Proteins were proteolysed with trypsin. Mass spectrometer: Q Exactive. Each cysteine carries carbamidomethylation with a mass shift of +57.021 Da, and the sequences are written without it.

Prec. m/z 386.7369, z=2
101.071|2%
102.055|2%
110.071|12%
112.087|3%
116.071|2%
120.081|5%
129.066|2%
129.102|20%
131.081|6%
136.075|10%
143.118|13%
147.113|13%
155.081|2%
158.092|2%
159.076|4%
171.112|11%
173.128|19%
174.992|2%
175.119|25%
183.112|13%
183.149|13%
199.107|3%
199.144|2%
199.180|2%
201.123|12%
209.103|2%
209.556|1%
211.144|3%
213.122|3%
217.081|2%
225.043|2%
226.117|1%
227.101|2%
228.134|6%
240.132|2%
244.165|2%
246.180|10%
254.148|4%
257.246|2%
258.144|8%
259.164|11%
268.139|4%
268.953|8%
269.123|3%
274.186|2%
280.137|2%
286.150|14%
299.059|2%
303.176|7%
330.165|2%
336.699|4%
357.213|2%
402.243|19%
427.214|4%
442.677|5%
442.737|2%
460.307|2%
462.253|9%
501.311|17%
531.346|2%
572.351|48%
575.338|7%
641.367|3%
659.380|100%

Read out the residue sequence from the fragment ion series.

The precursor ion at m/z 386.7369 carries charge 2+, so its neutral mass is 771.459 Da.

y ladder, starting at 19.018 for water plus a proton, read from the C-terminus:
y1 175.119: +156.101 = R
y2 303.176: +128.057 = Q
y3 402.243: +99.067 = V
y4 501.311: +99.068 = V
y5 572.351: +71.040 = A
y6 659.380: +87.029 = S
Delta (MH+ - last y): 113.09 = L/I

The match is the peptide ISAVVQR. Its calculated mass is 771.460 Da. The steps do not tell L from I, so the letters chosen there are not shown by the ladders.

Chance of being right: 0.99
Peak assignments: 101.071 = imm. Q, 112.087 = imm. R-NH3, 131.081 = internal-SA-CO, 143.118 = internal-AV-CO, 158.092 = y1-NH3, 159.076 = internal-SA, 171.112 = internal-AV, 173.128 = a2, 175.119 = y1, 183.112 = b2-H2O, 199.144 = internal-VV, 201.123 = b2, 228.134 = internal-VQ, 240.132 = internal-SAV-H2O, 244.165 = a3, 254.148 = b3-H2O, 258.144 = internal-SAV, 286.150 = y2-NH3, 303.176 = y2, 357.213 = internal-SAVV, 402.243 = y3, 501.311 = y4, 572.351 = y5, 641.367 = y6-H2O, 659.380 = y6